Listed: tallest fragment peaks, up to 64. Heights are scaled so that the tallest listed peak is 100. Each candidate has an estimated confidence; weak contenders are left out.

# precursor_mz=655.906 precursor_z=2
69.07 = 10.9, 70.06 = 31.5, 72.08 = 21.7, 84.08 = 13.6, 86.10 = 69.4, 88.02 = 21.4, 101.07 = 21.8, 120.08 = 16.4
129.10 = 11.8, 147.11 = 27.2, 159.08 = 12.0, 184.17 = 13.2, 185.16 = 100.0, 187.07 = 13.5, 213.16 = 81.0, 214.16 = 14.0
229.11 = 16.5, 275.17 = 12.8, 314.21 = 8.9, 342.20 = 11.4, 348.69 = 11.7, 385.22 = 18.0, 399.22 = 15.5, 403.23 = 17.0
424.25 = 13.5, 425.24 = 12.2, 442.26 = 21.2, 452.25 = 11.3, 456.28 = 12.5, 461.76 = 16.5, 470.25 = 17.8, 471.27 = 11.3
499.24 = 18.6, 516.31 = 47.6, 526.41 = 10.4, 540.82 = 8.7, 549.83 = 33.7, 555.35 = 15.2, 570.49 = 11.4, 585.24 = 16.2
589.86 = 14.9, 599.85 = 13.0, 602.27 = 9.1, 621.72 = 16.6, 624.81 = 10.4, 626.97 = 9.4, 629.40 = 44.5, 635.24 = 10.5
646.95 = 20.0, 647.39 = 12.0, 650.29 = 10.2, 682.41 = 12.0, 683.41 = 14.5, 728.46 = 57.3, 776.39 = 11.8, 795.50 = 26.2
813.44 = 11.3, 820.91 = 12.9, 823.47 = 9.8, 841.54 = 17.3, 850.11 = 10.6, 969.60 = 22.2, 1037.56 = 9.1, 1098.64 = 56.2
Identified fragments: 72.08 = V immonium, 84.08 = K-NH3 immonium, 86.10 = L/I immonium, 101.07 = Q immonium, 147.11 = y1, 159.08 = internal EG-CO, 185.16 = a2, 187.07 = internal EG, 213.16 = b2, 275.17 = y2, 314.21 = a3, 342.20 = b3, 385.22 = y3-H2O, 399.22 = b4, 403.23 = y3, 442.26 = a5, 452.25 = b5-H2O, 470.25 = b5, 516.31 = y4, 540.82 = y10-H2O++, 549.83 = y10++, 629.40 = y5, 647.39 = prec-NH3++, 682.41 = b7, 728.46 = y6, 795.50 = b8, 841.54 = y7, 969.60 = y9, 1098.64 = y10
Rank 1: LVEGALVLIQQK, probability 99%
PTMs: none; Chemical formula: C60H107N15O17; Matched intensity: 63%; Observed mass: 1309.797 Da

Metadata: Sample from Morus alba. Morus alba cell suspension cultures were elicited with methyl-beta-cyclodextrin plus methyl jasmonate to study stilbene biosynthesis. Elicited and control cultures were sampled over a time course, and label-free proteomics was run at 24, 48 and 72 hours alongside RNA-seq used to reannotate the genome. Recorded for this sample: material: suspension culture cells; extract: total protein, phenol extraction, tryptic digest. Peptides were generated by digestion with trypsin. The instrument in this experiment was 6550 iFunnel Q-TOF LC/MS; ions were fragmented by CID.